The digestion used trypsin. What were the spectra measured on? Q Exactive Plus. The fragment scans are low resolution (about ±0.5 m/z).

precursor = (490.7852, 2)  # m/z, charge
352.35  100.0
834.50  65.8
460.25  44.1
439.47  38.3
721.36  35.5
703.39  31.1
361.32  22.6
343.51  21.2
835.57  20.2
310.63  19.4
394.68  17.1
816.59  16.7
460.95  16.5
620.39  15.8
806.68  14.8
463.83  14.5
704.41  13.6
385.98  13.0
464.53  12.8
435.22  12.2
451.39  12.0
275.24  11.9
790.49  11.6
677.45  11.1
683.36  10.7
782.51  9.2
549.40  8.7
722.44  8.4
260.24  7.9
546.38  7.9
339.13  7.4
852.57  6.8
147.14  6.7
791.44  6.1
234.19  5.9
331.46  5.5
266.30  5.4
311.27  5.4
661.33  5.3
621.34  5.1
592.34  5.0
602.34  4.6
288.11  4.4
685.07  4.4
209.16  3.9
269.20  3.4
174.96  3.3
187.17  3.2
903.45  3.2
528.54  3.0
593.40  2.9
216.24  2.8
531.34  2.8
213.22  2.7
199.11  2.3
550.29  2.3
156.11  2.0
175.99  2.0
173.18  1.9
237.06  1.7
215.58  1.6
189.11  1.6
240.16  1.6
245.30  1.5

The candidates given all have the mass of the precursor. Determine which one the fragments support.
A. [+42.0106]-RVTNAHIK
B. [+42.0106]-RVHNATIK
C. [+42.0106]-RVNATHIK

B - [+42.0106]-RVHNATIK. Ion types: b and y; matched: 9 for A, 15 for B and 8 for C.

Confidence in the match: probable
Ions assigned:
| m/z | ion |
|---|---|
| 147.14 | y1 |
| 199.11 | b1 |
| 260.24 | y2 |
| 275.24 | b4^2 |
| 361.32 | y3 |
| 435.22 | b3 |
| 531.34 | b4-18 |
| 546.38 | y5 |
| 549.40 | b4 |
| 550.29 | b4 iso1 |
| 592.34 | a5 |
| 602.34 | b5-18 |
| 620.39 | b5 |
| 621.34 | b5 iso1 |
| 683.36 | y6 |
| 703.39 | b6-18 |
| 721.36 | b6 |
| 722.44 | b6 iso1 |
| 782.51 | y7 |
| 834.50 | b7 |
| 835.57 | b7 iso1 |